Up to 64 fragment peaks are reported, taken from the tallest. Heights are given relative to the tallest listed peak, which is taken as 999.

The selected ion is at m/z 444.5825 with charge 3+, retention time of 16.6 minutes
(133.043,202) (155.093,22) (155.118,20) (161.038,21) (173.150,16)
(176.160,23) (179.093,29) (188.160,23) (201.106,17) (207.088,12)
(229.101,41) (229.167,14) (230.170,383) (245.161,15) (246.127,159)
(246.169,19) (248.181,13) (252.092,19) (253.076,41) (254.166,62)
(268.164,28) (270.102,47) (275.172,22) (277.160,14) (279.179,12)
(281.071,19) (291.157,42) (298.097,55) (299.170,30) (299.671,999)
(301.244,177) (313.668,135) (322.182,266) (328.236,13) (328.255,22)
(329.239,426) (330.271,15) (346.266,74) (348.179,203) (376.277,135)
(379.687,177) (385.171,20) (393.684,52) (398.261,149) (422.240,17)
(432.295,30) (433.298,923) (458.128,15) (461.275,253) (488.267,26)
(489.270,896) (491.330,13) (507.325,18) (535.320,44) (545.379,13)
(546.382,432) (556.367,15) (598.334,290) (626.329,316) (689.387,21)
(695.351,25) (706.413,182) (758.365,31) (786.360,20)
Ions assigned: {"y1": 376.277, "y2": 433.298, "y3": 546.382, "y4": 706.413, "y5^2": 422.240, "b1": 329.239, "b2": 489.270, "b3": 626.329, "b3^2": 313.668, "b4": 786.360, "b4^2": 393.684, "y4-17": 689.387, "a1": 301.244, "a2": 461.275, "a3": 598.334, "a4": 758.365, "int C(+57.02)H-28": 270.102, "int C(+57.02)H": 298.097, "int C(+57.02)HC(+57.02)": 458.128, "imm. C(cam)": 133.043, "whole tag": 230.170}
Sequence: (+229.16)-VC(+57.02)HC(+57.02)LGK(+229.16) (99%)
Modified residues: a TMT 6/10/11-plex tag on the N-terminus, carbamidomethylation on C2, carbamidomethylation on C4 and a TMT 6/10/11-plex tag on K7 | Theoretical neutral mass: 1330.7255 Da | Precursor error: +0.1 ppm | Bonds covered: 6 of 6 | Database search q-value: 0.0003 | Neutral mass: 1330.726 Da | Residues the ladder does not order: none

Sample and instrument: organism=Rattus norvegicus. Sample details: material: whole brain. Proteins were proteolysed with trypsin. The measurements used Orbitrap Fusion as the mass spectrometer and HCD for fragmentation.